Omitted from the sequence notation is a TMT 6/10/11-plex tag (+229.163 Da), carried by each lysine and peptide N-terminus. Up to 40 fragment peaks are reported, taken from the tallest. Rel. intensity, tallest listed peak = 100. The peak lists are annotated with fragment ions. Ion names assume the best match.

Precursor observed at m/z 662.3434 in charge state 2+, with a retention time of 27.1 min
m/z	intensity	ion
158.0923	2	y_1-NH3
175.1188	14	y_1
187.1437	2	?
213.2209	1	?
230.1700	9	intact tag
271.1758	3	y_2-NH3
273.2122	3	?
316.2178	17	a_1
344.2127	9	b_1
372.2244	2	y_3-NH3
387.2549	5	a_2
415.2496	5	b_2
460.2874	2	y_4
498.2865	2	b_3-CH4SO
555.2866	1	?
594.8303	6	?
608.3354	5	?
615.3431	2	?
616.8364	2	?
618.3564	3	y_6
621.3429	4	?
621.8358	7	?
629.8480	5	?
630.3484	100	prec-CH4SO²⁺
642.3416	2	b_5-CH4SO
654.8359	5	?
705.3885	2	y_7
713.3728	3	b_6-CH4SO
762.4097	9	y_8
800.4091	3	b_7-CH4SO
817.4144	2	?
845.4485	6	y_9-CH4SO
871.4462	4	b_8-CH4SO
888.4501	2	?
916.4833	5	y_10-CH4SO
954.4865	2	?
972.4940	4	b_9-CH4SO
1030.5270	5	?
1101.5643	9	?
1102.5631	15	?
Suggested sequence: NAM[Oxidation]GSASATIR, 99%
Modified residues: oxidation on M3 | Elemental formula: C50[13C]4H95N16[15N]O19S | Error: -7.0 ppm | Intensity explained: 73% | Protein match: Titin (TTN, A0A5F5PKC5) | Residues: 27839-27849 | Protein's organism: Equus caballus

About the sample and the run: Organism(s): Equus caballus. The sample was digested using trypsin. Instrument of acquisition: Q Exactive HF.